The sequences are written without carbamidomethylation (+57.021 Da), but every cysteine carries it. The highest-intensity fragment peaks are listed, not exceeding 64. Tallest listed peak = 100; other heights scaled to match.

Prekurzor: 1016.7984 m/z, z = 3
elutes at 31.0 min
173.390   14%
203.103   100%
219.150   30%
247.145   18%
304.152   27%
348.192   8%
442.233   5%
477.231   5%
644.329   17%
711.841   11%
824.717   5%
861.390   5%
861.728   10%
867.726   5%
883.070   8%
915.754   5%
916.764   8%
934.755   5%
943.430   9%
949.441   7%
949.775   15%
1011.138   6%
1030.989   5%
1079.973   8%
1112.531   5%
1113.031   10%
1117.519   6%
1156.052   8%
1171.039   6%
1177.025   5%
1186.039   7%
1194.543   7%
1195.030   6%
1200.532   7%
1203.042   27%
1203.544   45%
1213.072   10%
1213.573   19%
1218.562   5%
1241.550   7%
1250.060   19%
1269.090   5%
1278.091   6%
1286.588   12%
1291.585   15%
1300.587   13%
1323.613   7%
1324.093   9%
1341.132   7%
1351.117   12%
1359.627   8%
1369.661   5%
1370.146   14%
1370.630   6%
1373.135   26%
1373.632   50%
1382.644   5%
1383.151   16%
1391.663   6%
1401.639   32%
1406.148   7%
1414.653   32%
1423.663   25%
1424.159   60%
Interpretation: FVTEM[Oxidation]NSYAQSLGLHHTHYGDPSGVTPS
Probability correct: 0.90
Mods: oxidation on M5 | Elemental formula: C133H194N36O45S | Calculated mass: 3047.3719 Da | Bond coverage: 11 of 27 | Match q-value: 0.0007 | Protein's organism: Ferrimicrobium acidiphilum | Specificity: one end was not made by the enzyme | Residues the ladder does not order: F1-V2, A9-D21, P22-G24, P27-S28
Annotated peaks: y2 at 203.103, b26²⁺+i at 1424.159, b25²⁺+i at 1373.632, b21²⁺+i at 1203.544, y26²⁺ at 1401.639, b26-H2O²⁺ at 1414.653, a2 at 219.150, y3 at 304.152, b21²⁺ at 1203.042, b25²⁺ at 1373.135, b26²⁺ at 1423.663, y23²⁺+i at 1213.573, b2 at 247.145, y7 at 644.329, y24²⁺ at 1286.588, y25²⁺ at 1351.117, y23²⁺ at 1213.072, y21²⁺+i at 1113.031, y22²⁺ at 1156.052, b3 at 348.192, b24²⁺ at 1323.613, b21-NH3²⁺ at 1194.543, precursor-NH3³⁺ at 1011.138, y24-NH3²⁺ at 1278.091, y21²⁺ at 1112.531, y5-H2O at 442.233, b4 at 477.231, y20²⁺ at 1030.989, y26³⁺ at 934.755

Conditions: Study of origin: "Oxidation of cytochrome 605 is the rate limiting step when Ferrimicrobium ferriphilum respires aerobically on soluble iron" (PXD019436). Species of origin: Ferrimicrobium acidiphilum DSM 19497. Protein cleavage by trypsin. Acquisition: HCD on Orbitrap Fusion.